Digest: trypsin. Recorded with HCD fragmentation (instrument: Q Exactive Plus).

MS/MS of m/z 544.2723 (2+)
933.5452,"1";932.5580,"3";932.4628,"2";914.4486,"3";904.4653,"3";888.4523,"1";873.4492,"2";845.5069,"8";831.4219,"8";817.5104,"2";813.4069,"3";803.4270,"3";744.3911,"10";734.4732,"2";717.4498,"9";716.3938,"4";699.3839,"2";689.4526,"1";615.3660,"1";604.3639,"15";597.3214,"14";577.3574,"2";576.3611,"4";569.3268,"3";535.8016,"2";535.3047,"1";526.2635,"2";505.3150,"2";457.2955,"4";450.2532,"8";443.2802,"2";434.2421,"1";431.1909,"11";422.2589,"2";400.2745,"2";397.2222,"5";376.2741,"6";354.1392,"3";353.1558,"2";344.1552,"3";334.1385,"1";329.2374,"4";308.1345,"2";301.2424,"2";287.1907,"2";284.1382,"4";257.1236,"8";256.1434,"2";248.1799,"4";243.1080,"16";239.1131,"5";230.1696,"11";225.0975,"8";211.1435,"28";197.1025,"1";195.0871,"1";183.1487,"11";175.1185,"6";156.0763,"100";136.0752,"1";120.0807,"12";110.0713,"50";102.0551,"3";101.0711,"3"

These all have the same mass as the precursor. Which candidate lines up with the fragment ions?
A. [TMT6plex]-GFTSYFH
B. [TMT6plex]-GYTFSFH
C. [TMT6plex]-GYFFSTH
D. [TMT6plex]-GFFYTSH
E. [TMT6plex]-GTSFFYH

C

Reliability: 99%
Assignments: 110.0713 -> H immonium, 120.0807 -> F immonium, 136.0752 -> Y immonium, 156.0763 -> y1, 230.1696 -> cleaved tag, 239.1131 -> y2-H2O, 257.1236 -> y2, 287.1907 -> b1, 344.1552 -> y3, 422.2589 -> a2, 450.2532 -> b2, 569.3268 -> a3, 597.3214 -> b3, 716.3938 -> a4, 744.3911 -> b4, 803.4270 -> a5, 813.4069 -> b5-H2O, 831.4219 -> b5, 932.4628 -> b6